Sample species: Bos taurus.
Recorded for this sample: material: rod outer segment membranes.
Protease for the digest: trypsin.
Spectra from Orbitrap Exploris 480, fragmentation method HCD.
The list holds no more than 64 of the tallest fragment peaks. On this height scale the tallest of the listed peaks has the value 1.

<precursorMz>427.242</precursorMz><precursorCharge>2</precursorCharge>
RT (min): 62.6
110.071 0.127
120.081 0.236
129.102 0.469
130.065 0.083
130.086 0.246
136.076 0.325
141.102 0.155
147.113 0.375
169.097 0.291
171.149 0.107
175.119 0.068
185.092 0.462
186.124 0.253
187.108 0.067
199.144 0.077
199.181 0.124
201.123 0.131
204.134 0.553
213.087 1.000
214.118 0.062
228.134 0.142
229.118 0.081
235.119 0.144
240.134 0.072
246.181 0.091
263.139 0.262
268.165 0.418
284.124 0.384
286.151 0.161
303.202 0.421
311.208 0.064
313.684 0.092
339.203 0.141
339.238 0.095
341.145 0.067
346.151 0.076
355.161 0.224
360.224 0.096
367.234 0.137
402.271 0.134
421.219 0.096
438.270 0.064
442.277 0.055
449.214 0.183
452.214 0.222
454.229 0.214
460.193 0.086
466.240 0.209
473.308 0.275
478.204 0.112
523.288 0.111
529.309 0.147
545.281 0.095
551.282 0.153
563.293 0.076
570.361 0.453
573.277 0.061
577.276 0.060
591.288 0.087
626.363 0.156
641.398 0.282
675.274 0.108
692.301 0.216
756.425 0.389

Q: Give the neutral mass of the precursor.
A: M = (m/z − 1.00728) × 2 = 852.469 Da.

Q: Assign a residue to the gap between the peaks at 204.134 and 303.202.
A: That is a gap of 99.068, so it matches valine (V) (residue mass 99.068).

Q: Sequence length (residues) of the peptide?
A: It has 9 residues.

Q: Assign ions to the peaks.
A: 213.087 = b2 | 204.134 = y2 | 129.102 = y1-H2O | 185.092 = a2 | 570.361 = y6 | 303.202 = y3 | 268.165 = int(PAV) | 756.425 = y8 | 284.124 = b3 | 147.113 = y1 | 169.097 = int(AP) | 641.398 = y7 | 473.308 = y5 | 186.124 = y2-H2O | 130.086 = y1-NH3 | 355.161 = int(DAPA) | 452.214 = b5 | 141.102 = int(AP-CO) | 551.282 = b6 | 339.203 = int(APAV) | 367.234 = int(PAVV) | 402.271 = y4 | 523.288 = a6 | 171.149 = int(VV-CO) | 199.144 = int(VV) | 240.134 = int(APA) | 187.108 = y2-NH3

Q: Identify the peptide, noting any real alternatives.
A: PDAPAVVGK (0.99)

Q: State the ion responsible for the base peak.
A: mz=213.087; ion=b2; description=the first 2 residues (PD), charge 1+

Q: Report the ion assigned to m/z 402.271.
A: Peak m/z 402.271 -> y4: the last 4 residues (VVGK), charge 1+.

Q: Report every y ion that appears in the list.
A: y1, y2, y3, y4, y5, y6, y7 and y8.

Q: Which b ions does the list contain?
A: b2, b3, b5 and b6.